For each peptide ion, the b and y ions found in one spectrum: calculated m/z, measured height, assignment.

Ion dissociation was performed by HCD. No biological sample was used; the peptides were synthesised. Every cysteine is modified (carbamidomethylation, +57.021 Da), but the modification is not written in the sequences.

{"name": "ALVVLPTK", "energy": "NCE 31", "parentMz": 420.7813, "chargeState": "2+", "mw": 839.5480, "mzs": [147.113,185.128,248.160,284.197,328.721,345.213,383.265,458.297,557.366,656.434,694.450,769.518], "intensities": [17,61,12,13,2,100,2,39,45,79,1,2], "ann": ["y(1)+","b(2)+","y(2)+","b(3)+","y(6)++","y(3)+","b(4)+","y(4)+","y(5)+","y(6)+","b(7)+","y(7)+"]}

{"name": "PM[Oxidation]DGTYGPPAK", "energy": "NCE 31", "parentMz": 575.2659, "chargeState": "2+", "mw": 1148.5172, "mzs": [147.113,235.142,245.095,315.203,360.122,412.255,469.277,518.192,526.740,632.340,733.388,738.276,790.409,905.436,1052.472], "intensities": [92,14,100,26,18,65,63,4,26,3,18,22,37,100,40], "ann": ["y(1)+","y(5)++","b(2)+","y(3)+","b(3)+","y(4)+","y(5)+","b(5)+","y(10)++","y(6)+","y(7)+","b(7)+","y(8)+","y(9)+","y(10)+"]}

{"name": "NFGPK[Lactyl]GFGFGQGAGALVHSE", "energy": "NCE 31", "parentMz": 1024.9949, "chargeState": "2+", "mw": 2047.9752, "mzs": [262.119,319.140,372.151,416.193,471.220,513.254,584.304,615.299,616.309,633.799,669.317,712.362,783.400,789.889,817.402,820.399,839.423,840.421,865.928,877.420,894.439,907.952,951.468,967.973,968.480,1024.489,1172.569,1209.569,1229.591,1266.590,1376.659,1433.681,1465.686,1677.838,1730.850,1787.871], "intensities": [38,16,100,14,19,9,21,2,20,2,5,25,7,1,5,8,1,27,15,10,20,4,17,1,16,5,10,4,26,5,8,21,4,4,1,3], "ann": ["b(2)+","b(3)+","y(3)+","b(4)+","y(4)+","y(11)++","y(5)+","y(13)++","b(5)+","b(12)++","b(13)++","y(7)+","y(8)+","b(16)++","y(16)++","b(7)+","b(17)++","y(9)+","y(17)++","b(8)+","y(18)++","b(18)++","b(19)++","y(19)++","y(10)+","b(9)+","y(12)+","b(11)+","y(13)+","b(12)+","y(14)+","y(15)+","b(15)+","b(17)+","y(17)+","y(18)+"]}

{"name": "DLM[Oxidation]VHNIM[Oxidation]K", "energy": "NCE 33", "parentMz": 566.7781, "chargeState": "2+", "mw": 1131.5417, "mzs": [147.113,229.118,294.148,329.671,376.154,379.205,407.232,420.208,452.723,475.222,509.265,521.275,612.281,658.334,726.324,757.403,839.408,904.438,986.443], "intensities": [100,64,51,17,89,12,16,5,40,7,18,55,22,93,44,65,43,26,15], "ann": ["y(1)+","b(2)+","y(2)+","y(5)++","b(3)+","y(6)++","y(3)+","b(7)++","y(7)++","b(4)+","y(8)++","y(4)+","b(5)+","y(5)+","b(6)+","y(6)+","b(7)+","y(7)+","b(8)+"]}

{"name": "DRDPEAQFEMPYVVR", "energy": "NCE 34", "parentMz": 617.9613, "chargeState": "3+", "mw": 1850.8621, "mzs": [175.119,272.135,274.187,307.132,317.190,342.651,373.256,382.710,387.162,406.680,480.215,484.215,536.319,613.258,633.372,684.295,764.412,812.353,893.455,959.422,1040.523,1088.464,1168.582,1219.505], "intensities": [21,3,3,3,19,7,8,2,14,4,5,5,14,41,100,26,40,54,30,9,27,27,1,4], "ann": ["y(1)+","b(2)+","y(2)+","b(5)++","y(5)++","b(6)++","y(3)+","y(6)++","b(3)+","b(7)++","b(8)++","b(4)+","y(4)+","b(5)+","y(5)+","b(6)+","y(6)+","b(7)+","y(7)+","b(8)+","y(8)+","b(9)+","y(9)+","b(10)+"]}

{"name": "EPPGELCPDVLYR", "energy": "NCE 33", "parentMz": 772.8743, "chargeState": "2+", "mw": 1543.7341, "mzs": [175.119,227.103,324.155,338.182,381.177,381.711,451.266,461.726,550.335,659.827,665.362,708.353,762.414,922.445,1035.529,1164.572,1221.593,1318.646], "intensities": [31,7,1,10,2,1,14,2,39,21,4,35,94,79,69,12,30,100], "ann": ["y(1)+","b(2)+","b(3)+","y(2)+","b(4)+","y(6)++","y(3)+","y(7)++","y(4)+","y(11)++","y(5)+","y(12)++","y(6)+","y(7)+","y(8)+","y(9)+","y(10)+","y(11)+"]}

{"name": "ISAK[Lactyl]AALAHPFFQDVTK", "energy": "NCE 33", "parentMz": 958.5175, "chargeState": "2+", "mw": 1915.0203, "mzs": [147.113,201.123,248.160,272.160,347.229,614.351,737.383,884.451,935.531,981.504,1118.563,1189.600,1302.684,1373.721,1444.758], "intensities": [26,16,42,21,17,21,18,18,21,100,29,25,25,33,29], "ann": ["y(1)+","b(2)+","y(2)+","b(3)+","y(3)+","b(6)+","y(6)+","y(7)+","b(9)+","y(8)+","y(9)+","y(10)+","y(11)+","y(12)+","y(13)+"]}

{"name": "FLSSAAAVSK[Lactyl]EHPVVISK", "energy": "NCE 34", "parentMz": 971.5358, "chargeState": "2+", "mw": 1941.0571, "mzs": [147.113,234.145,261.160,347.229,446.297,577.298,642.419,779.477,908.520,1108.636,1195.668,1294.737,1365.774,1436.811,1507.848,1595.843,1681.912], "intensities": [41,45,59,60,16,15,87,30,24,17,100,43,41,38,14,21,18], "ann": ["y(1)+","y(2)+","b(2)+","y(3)+","y(4)+","b(6)+","y(6)+","y(7)+","y(8)+","y(9)+","y(10)+","y(11)+","y(12)+","y(13)+","y(14)+","b(15)+","y(16)+"]}

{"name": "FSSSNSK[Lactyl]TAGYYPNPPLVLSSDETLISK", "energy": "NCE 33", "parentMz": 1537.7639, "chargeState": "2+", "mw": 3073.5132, "mzs": [234.145,347.229,690.403,979.494,1092.578,1498.836,1709.932], "intensities": [44,39,42,59,33,100,61], "ann": ["y(2)+","y(3)+","y(6)+","y(9)+","y(10)+","y(14)+","y(16)+"]}

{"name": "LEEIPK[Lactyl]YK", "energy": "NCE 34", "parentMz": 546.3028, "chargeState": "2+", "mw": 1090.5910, "mzs": [147.113,243.134,304.176,310.176,372.177,510.292,607.345,720.429,849.472,978.514], "intensities": [11,41,3,12,20,6,100,10,17,12], "ann": ["y(1)+","b(2)+","y(4)++","y(2)+","b(3)+","y(3)+","y(4)+","y(5)+","y(6)+","y(7)+"]}

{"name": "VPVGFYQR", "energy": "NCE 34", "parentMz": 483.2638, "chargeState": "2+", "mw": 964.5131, "mzs": [175.119,197.128,296.197,303.178,353.218,433.730,466.241,613.309,670.331,769.399,866.452], "intensities": [20,28,1,3,1,17,8,8,100,52,19], "ann": ["y(1)+","b(2)+","b(3)+","y(2)+","b(4)+","y(7)++","y(3)+","y(4)+","y(5)+","y(6)+","y(7)+"]}

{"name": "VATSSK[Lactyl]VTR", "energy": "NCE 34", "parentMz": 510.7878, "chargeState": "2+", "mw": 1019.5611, "mzs": [171.113,175.119,272.160,276.167,288.179,331.695,375.211,375.235,425.735,446.225,575.351,646.341,662.383,749.415,850.463,921.500], "intensities": [36,8,5,12,1,5,3,14,4,1,14,1,39,51,100,41], "ann": ["b(2)+","y(1)+","b(3)+","y(2)+","y(4)++","y(5)++","y(6)++","y(3)+","y(7)++","b(5)+","y(4)+","b(6)+","y(5)+","y(6)+","y(7)+","y(8)+"]}